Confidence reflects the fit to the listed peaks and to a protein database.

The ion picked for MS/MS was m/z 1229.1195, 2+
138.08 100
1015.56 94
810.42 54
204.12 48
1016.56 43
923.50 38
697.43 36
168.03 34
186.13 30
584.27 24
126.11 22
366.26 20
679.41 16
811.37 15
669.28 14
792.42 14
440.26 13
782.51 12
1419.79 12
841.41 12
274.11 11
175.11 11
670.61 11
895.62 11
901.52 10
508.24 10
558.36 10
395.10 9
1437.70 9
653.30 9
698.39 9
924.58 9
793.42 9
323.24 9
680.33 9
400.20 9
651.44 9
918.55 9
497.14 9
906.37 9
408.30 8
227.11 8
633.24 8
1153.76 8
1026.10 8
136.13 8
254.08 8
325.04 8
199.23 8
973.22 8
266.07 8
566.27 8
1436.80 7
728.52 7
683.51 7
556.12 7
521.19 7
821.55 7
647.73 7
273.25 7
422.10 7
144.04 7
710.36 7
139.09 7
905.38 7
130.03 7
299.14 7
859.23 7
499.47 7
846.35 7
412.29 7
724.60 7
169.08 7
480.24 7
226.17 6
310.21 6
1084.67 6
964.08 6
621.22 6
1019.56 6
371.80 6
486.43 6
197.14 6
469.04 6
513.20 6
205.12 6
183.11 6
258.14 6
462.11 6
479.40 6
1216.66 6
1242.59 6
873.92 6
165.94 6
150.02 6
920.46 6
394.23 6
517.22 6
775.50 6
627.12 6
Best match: ASGSHGSLLLPPASS[Phospho]PPPPQVPQR (probable, 90%); ASGSHGSLLLPPAS[Phospho]SPPPPQVPQR (unlikely, 10%)
Mods: phosphorylation on S15; Formula: C105H170N31O35P; Monoisotopic mass: 2456.2213 Da; Matched intensity: 43%; Bond coverage: 12 of 23; Protein: Potassium/sodium hyperpolarization-activated cyclic nucleotide-gated channel 4 (Hcn4, O70507); Position in protein: 1045-1068; Taxon: Mus musculus; Measured neutral mass: 2456.224 Da; Order taken from the database: A1-H5, P12-S15, P18-V21, P22-Q23
Peaks accounted for (top candidate): 175.11 y1; 400.20 y3; 821.55 y7; 918.55 y8; 1015.56 y9; 1437.70 y13; 440.26 b5; 497.14 b6; 584.27 b7; 697.43 b8; 810.42 b9; 923.50 b10; 901.52 y8-NH3; 1084.67 y10-H3PO4; 1242.59 y12-H3PO4; 1436.80 y14-H3PO4; 775.50 y15-H3PO4++; 422.10 b5-H2O; 566.27 b7-H2O; 679.41 b8-H2O; 792.42 b9-H2O; 412.29 a5; 669.28 a8; 782.51 a9; 670.61 y13-H3PO4++ or y12++; 680.33 b8-H2O iso1; 698.39 b8 iso1; 793.42 b9-H2O iso1; 811.37 b9 iso1; 924.58 b10 iso1; 1016.56 y9 iso1

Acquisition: The material is from Mus musculus. Analysis was carried out on Orbitrap Fusion Lumos. Fragment m/z values are accurate only to about 0.5.